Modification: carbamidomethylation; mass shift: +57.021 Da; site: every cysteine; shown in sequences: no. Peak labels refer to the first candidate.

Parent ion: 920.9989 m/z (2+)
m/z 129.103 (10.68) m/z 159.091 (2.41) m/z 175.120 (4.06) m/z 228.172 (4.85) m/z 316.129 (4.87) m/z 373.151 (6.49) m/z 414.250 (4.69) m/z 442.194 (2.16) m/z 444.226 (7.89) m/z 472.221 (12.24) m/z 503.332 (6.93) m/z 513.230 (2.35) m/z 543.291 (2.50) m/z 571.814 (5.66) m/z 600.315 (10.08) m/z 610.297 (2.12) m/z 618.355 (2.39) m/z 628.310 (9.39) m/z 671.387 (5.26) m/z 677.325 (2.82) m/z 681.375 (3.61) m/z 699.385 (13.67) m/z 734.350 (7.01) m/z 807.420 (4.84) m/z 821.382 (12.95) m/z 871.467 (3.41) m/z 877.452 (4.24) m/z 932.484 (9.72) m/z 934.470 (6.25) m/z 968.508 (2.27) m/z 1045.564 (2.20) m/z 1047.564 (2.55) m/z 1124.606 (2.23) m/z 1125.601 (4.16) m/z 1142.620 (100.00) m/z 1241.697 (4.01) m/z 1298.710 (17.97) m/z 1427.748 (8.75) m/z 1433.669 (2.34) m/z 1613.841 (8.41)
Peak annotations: W immonium 159.091, y1 175.120, b2 228.172, int. WE 316.129, int. WEG 373.151, b3 414.250, int. KWE 444.226, int. WEGV 472.221, y4 503.332, b4 543.291, y10^2 571.814, b5 600.315, y5 618.355, a6 671.387, b6-H2O 681.375, b6 699.385, y14^2 807.420, y15^2 871.467, y8 932.484, y9 1045.564, y10-H2O 1124.606, y10-NH3 1125.601, y10 1142.620, y11 1241.697, y12 1298.710, y13 1427.748, y14 1613.841
Rank 1: VKWEGVPIGQEDVTKR 0.99
Elemental formula: C82H133N23O25 | Calculated monoisotopic mass: 1839.9843 Da | Intensity explained: 80% | Bond coverage: 11 of 15 | Order not fixed by the main ion series: G9-E11, V13-K15

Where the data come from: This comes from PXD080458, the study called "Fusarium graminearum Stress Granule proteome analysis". Organism(s): Fusarium graminearum. Conditions of this sample: extract: stress granule-enriched fraction. Protein digestion was performed with trypsin. MS/MS acquired on Q Exactive.